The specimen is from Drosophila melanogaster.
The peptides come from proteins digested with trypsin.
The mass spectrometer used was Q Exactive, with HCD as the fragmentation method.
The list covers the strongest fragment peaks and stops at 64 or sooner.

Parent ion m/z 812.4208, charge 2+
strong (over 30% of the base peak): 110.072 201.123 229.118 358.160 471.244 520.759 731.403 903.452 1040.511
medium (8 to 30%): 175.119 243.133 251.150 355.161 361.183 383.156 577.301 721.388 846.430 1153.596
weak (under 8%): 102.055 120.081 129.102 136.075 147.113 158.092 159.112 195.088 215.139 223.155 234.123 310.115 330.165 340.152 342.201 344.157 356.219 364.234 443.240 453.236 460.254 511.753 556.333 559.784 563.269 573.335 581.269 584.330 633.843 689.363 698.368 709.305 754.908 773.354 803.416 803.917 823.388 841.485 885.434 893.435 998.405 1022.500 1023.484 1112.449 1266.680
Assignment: DLELLHGDGTIVGER [confident, 99%]
PTMs: none | Formula: C69H114N20O25 | Share of listed intensity explained: 88% | Cleavages seen: 12 of 14 | Order not fixed by the main ion series: G9-T10, G13-E14
Assignments: y1 at 175.119, y3 at 361.183, y4 at 460.254, y5 at 573.335, y7 at 731.403, y8 at 846.430, y9 at 903.452, y10 at 1040.511, y10^2 at 520.759, y11 at 1153.596, y11^2 at 577.301, y12 at 1266.680, y12^2 at 633.843, y13^2 at 698.368, y14^2 at 754.908, b2 at 229.118, b3 at 358.160, b4 at 471.244, b5 at 584.330, b6 at 721.388, b8 at 893.435, y1-NH3 at 158.092, y3-NH3 at 344.157, y9-H2O at 885.434, y10-H2O at 1022.500, y10-NH3 at 1023.484, y10-H2O^2 at 511.753, y13-H2O^2 at 689.363, b3-H2O at 340.152, b4-H2O at 453.236, a2 at 201.123, a3 at 330.165, a5 at 556.333, precursor-H2O^2 at 803.416, HG internal at 195.088, TI internal at 215.139, LH-CO internal at 223.155, LE internal at 243.133, LH internal at 251.150, HGD internal at 310.115, LEL internal at 356.219, LLH internal at 364.234, Imm-E at 102.055, Imm-H at 110.072, precursor-H2O^2 M+1 at 803.917